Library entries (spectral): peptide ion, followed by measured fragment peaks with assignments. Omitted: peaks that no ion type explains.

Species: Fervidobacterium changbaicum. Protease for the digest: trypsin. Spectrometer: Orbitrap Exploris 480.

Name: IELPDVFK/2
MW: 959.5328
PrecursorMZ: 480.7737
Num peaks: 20
120.081 277 immonium F
129.102 170 y_1-H2O
130.086 71 y_1-NH3
147.113 180 y_1
213.087 285 internal PD
215.139 951 a_2
243.134 999 b_2
294.182 272 y_2
303.166 78 y_5^2+
312.156 420 internal PDV
326.171 96 internal LPD
393.248 148 y_3
425.239 109 internal LPDV
459.223 146 internal PDVF
508.279 97 y_4
605.329 716 y_5
718.412 460 y_6
829.452 90 y_7-H2O
830.439 49 y_7-NH3
847.453 271 y_7
Probability correct: 99%

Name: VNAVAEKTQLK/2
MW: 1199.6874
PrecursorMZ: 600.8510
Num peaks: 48
129.102 240 y_1-H2O
130.086 89 y_1-NH3
143.118 115 internal AV-CO
147.113 239 y_1
158.092 88 internal NA-CO
171.113 91 internal AV
186.087 160 internal NA
186.122 74 a_2
197.092 161 b_2-NH3
201.087 26 internal AE
214.118 838 b_2
230.113 55 internal TQ
240.134 121 internal EK-H2O
242.149 34 internal QL
257.162 27 a_3
258.145 22 internal EK
260.197 87 y_2
267.145 28 b_3-H2O
268.129 62 b_3-NH3
285.155 906 b_3
329.184 22 internal AEK
343.198 51 internal TQL
356.229 51 a_4
367.196 24 b_4-NH3
370.243 34 y_3-H2O
371.232 37 y_3-NH3
384.224 49 b_4
388.257 52 y_3
409.244 82 y_7^2+
458.777 89 y_8^2+
471.291 51 y_4-H2O
489.302 210 y_4
494.294 167 y_9^2+
542.800 64 y_10-NH3^2+
551.317 197 y_10^2+
592.339 34 p-NH3^2+
617.397 155 y_5
746.439 221 y_6
799.472 68 y_7-H2O
817.477 999 y_7
898.535 22 y_8-H2O
916.545 381 y_8
924.482 19 b_9-NH3
941.508 46 b_9
969.572 20 y_9-H2O
987.581 357 y_9
1084.599 21 y_10-NH3
1101.623 100 y_10
Probability correct: 99%

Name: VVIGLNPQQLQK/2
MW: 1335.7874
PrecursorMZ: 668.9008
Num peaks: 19
129.102 428 y_1-H2O
130.087 115 y_1-NH3
147.113 276 y_1
171.149 714 a_2
199.144 783 b_2
258.145 110 y_2-NH3
270.181 113 internal VIG
275.170 69 y_2
285.155 131 internal GLN
354.176 188 internal PQQ
369.247 131 b_4
371.215 85 y_6^2+
388.257 113 y_3
398.243 85 internal IGLN
724.406 92 y_6-NH3
741.428 999 y_6
855.464 444 y_7
1025.577 520 y_9
1138.663 405 y_10
Probability correct: 99%

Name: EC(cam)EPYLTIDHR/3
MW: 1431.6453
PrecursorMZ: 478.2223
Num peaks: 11
136.076 999 immonium Y
158.092 42 y_1-NH3
175.118 274 y_1
272.069 185 b_2-H2O
312.177 551 y_2
427.209 84 y_3
507.770 81 y_8^2+
540.296 45 y_4
641.336 318 y_5
754.421 141 y_6
917.484 66 y_7
Probability correct: 99%

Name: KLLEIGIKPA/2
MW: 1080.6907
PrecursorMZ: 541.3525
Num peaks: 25
187.108 999 y_2
224.176 27 b_2-H2O
225.159 30 b_2-NH3
242.187 58 b_2
284.198 21 internal IGI
299.209 26 internal GIK
300.157 34 internal EIG
315.203 83 y_3
327.278 21 a_3
337.261 27 b_3-H2O
355.271 30 b_3
356.219 41 internal LLE
412.294 20 internal IGIK
413.238 119 internal LEIG
484.315 43 b_4
569.400 62 a_5
597.399 59 b_5
598.394 55 y_6
654.419 77 b_6
739.507 45 a_7
749.492 19 b_7-H2O
767.505 150 b_7
840.517 68 y_8
895.597 88 b_8
953.594 45 y_9
Probability correct: 99%